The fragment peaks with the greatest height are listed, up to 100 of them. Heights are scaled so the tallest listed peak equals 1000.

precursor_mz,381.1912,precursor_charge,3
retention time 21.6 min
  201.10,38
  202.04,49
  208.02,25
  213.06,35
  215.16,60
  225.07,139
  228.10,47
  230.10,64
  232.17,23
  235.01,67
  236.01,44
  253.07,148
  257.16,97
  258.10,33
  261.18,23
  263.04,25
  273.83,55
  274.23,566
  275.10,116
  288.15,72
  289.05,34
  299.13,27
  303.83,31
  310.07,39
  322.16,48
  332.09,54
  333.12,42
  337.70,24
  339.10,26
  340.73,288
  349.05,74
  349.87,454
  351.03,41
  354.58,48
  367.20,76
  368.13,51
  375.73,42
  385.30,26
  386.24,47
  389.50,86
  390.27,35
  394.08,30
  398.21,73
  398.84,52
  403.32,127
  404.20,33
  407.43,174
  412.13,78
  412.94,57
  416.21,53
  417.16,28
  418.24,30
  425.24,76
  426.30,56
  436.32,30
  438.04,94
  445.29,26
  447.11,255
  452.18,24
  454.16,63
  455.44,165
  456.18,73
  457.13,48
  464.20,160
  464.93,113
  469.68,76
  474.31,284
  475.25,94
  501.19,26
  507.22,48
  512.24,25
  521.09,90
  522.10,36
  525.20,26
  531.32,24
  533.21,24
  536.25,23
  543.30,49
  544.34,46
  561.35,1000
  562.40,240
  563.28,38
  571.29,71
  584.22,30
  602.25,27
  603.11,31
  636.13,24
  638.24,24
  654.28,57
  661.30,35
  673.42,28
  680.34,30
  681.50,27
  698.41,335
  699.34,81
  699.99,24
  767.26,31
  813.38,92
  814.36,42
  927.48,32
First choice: TLNDHSAEVR
Confidence: very strong, 99%
Formula: C46H76N16O18
Calculated monoisotopic mass: 1140.5523 Da
Mass error: -0.5 ppm
Matched intensity: 53%
Bonds covered: 8 of 9
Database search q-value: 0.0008
Neutral mass: 1140.552 Da
Peptide ends: one end was not made by the enzyme
Stretches of unproven order: V9-R10
Assigned peaks: 561.35 [y5], 274.23 [y2], 349.87 [y6(2+)], 698.41 [y6], 340.73 [y6-H2O(2+)], 474.31 [y4], 562.40 [y5 13C], 407.43 [y7(2+)], 455.44 [y8-H2O(2+)], 464.20 [y8(2+)], 403.32 [y3], 257.16 [y2-NH3], 475.25 [y4 13C], 813.38 [y7], 521.09 [y9(2+)], 699.34 [y6 13C], 215.16 [b2], 814.36 [y7 13C], 404.20 [y3 13C], 927.48 [y8], 385.30 [y3-H2O]

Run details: This sample is of Arabidopsis thaliana origin. Sample details: genotype: DCS5 overexpression (YFP tag); treatment: immunoprecipitation bait DCS5 (YFP tag). The digestion used trypsin. Instrument: Orbitrap Fusion; fragmentation: HCD. Fragment tolerance: 0.5 m/z.